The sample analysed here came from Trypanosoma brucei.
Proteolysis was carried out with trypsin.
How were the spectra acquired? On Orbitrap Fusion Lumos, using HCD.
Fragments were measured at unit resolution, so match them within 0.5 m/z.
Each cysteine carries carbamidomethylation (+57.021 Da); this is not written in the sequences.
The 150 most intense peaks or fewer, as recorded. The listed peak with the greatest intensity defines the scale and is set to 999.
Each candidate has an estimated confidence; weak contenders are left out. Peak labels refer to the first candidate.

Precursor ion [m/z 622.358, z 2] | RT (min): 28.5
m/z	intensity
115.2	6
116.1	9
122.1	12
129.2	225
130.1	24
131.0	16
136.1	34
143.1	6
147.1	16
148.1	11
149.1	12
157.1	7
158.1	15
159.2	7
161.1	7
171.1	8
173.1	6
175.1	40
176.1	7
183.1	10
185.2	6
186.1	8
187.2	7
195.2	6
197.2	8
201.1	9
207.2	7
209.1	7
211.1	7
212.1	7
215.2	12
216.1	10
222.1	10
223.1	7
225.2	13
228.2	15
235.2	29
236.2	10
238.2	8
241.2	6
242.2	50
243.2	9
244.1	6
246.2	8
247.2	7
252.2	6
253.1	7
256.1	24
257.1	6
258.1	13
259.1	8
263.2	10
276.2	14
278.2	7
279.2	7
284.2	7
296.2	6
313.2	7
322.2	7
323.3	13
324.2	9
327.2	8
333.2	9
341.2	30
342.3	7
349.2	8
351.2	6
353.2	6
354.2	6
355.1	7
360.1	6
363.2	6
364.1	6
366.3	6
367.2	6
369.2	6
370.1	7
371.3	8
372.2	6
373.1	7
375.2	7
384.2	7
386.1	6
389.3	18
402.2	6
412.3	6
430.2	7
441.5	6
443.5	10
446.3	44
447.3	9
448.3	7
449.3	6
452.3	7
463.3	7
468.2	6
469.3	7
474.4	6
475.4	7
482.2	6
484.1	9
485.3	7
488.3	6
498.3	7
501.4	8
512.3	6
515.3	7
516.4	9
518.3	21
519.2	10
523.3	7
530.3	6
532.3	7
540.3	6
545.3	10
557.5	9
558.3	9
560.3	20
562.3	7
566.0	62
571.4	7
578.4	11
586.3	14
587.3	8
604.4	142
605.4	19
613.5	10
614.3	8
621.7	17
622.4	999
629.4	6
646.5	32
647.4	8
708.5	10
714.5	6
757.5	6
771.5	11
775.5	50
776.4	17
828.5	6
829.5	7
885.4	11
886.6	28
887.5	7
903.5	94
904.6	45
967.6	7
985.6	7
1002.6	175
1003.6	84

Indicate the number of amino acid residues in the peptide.
Residues: 10.

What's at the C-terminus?
Arginine, R.

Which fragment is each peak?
[(175.1, "y1+"), (276.2, "y2+"), (389.3, "y3+"), (518.3, "y4+"), (646.5, "y5+"), (775.5, "y6+"), (1002.6, "y8+"), (566.0, "y9++"), (242.2, "b2+"), (469.3, "b4+"), (371.3, "y3-H2O+"), (225.2, "b2-NH3+"), (452.3, "b4-NH3+"), (708.5, "b6-H2O+"), (647.4, "y5+ 13C"), (776.4, "y6+ 13C"), (1003.6, "y8+ 13C")]

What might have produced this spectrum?
IKNLEQELTR
ID confidence: 99%

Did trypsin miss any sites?
1 in total, after K2.

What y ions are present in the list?
y1, y2, y3, y4, y5, y6, y8 and y9.

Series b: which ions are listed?
b2 and b4.